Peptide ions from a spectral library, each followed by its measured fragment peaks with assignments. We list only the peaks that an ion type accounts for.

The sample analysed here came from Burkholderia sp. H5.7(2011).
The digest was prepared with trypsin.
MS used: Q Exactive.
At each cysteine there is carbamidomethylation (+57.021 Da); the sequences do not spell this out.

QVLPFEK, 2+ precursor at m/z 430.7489
[
70.066;25 = imm P
72.081;11 = imm V
84.045;9 = imm E-H2O
84.081;15 = imm K-NH3
86.097;100 = imm L/I
101.071;7 = a1
101.108;2 = imm K
102.055;10 = imm E
120.081;13 = imm F
129.102;23 = y1-H2O
130.087;15 = y1-NH3
147.113;24 = y1
183.149;3 = int. LP-CO
200.139;20 = a2
210.124;17 = b2-H2O
211.107;4 = b2-NH3
211.144;4 = int. LP
217.134;11 = int. PF-CO
228.135;7 = b2
245.129;13 = int. PF
258.145;17 = y2-H2O
260.642;11 = y4^2
276.155;18 = y2
317.183;3 = y5^2
323.208;21 = b3-H2O
341.218;1 = b3
358.211;2 = int. LPF
374.171;16 = int. PFE
420.260;5 = b4-H2O
421.742;25 = precursor-H2O^2
423.223;14 = y3
487.254;4 = int. LPFE
502.268;3 = y4-H2O
520.277;65 = y4
567.329;9 = b5-H2O
615.352;3 = y5-H2O
616.330;2 = y5-NH3
633.361;17 = y5
696.371;3 = b6-H2O
732.431;1 = y6
]
Confidence in the match: 0.99

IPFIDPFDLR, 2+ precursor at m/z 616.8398
[
86.097;41 = imm L/I
120.081;27 = imm F
158.093;3 = y1-NH3
175.120;13 = y1
183.149;22 = a2
211.144;23 = b2
217.134;65 = int. PF-CO
233.165;12 = int. FI-CO
245.129;65 = int. PF
261.160;3 = int. FI
271.177;3 = y2-NH3
288.203;99 = y2
358.213;24 = b3
360.156;8 = int. DPF
376.189;4 = int. FID
443.303;4 = a4
471.298;3 = b4
473.240;28 = int. PFID
475.183;3 = int. DPFD
560.295;3 = y9^2
586.324;6 = b5
630.331;3 = y5-NH3
647.352;100 = y5
762.378;26 = y6
875.462;21 = y7
1022.532;12 = y8
1119.591;1 = y9
]
Confidence in the match: 0.99

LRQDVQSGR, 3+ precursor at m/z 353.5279
[
84.045;26 = imm Q-NH3
86.097;24 = imm L/I
101.071;20 = imm Q
112.087;4 = imm R-NH3
158.093;11 = y1-NH3
160.089;1 = y3^2
175.119;16 = y1
199.628;2 = b3^2
215.114;13 = y2-NH3
215.607;2 = y4-NH3^2
232.141;10 = y2
244.093;2 = int. QD
248.629;1 = b4-NH3^2
253.166;11 = b2-NH3
257.143;23 = b4^2
270.193;6 = b2
302.145;2 = y3-NH3
319.173;54 = y3
398.252;7 = b3
400.196;6 = int. RQD
429.222;9 = y4-H2O
430.205;40 = y4-NH3
447.231;45 = y4
464.737;3 = y8-NH3^2
473.248;3 = y8^2
496.249;5 = b4-NH3
513.278;100 = b4
612.347;15 = b5
]
Confidence in the match: 0.99

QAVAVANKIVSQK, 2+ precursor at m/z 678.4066
[
101.071;19 = a1
129.102;42 = y1-H2O
130.087;6 = y1-NH3
147.113;23 = y1
171.113;7 = int. AV
172.108;24 = a2
182.092;24 = b2-H2O
183.076;6 = b2-NH3
200.103;55 = b2
216.097;5 = int. SQ
275.172;6 = y2
281.159;8 = b3-H2O
282.143;43 = b3-NH3
299.171;55 = b3
352.198;20 = b4-H2O
353.180;37 = b4-NH3
362.202;40 = y3
370.208;25 = b4
452.254;7 = b5-NH3
461.272;21 = y4
574.357;8 = y5
578.853;20 = y11^2
614.375;8 = y12^2
669.399;51 = precursor-H2O^2
669.896;100 = precursor-NH3^2
702.449;6 = y6
816.487;25 = y7
878.513;15 = b9-NH3
887.534;53 = y8
986.597;37 = y9
1057.638;58 = y10
1156.695;28 = y11
]
Confidence in the match: 0.99

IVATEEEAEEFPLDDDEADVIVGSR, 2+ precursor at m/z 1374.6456
[
213.160;5 = b2
319.172;28 = y3
330.131;3 = int. EEA
360.138;3 = int. TEE
418.241;28 = y4
514.281;3 = b5
531.325;18 = y5
630.394;17 = y6
643.330;7 = b6
754.359;3 = b7-H2O
772.374;6 = b7
816.458;4 = y8
843.405;5 = b8
945.498;4 = y9
972.444;4 = b9
1060.524;10 = y10
1101.491;12 = b10
1175.549;12 = y11
1290.566;12 = y12
1500.718;100 = y14
1647.804;32 = y15
1976.892;5 = y18
]
Confidence in the match: 0.99

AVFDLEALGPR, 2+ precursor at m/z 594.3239
[
84.045;3 = imm E-H2O
86.097;63 = imm L/I
120.081;79 = imm F
143.118;100 = a2
171.113;47 = b2
175.118;14 = y1
215.138;4 = int. LE-CO
235.107;7 = int. FD-CO
243.134;4 = int. LE
255.146;4 = y2-NH3
263.102;19 = int. FD
312.166;6 = y3-NH3
329.192;39 = y3
442.274;17 = y4
513.317;38 = y5
642.357;47 = y6
755.443;55 = y7
870.468;69 = y8
1017.534;89 = y9
]
Confidence in the match: 0.99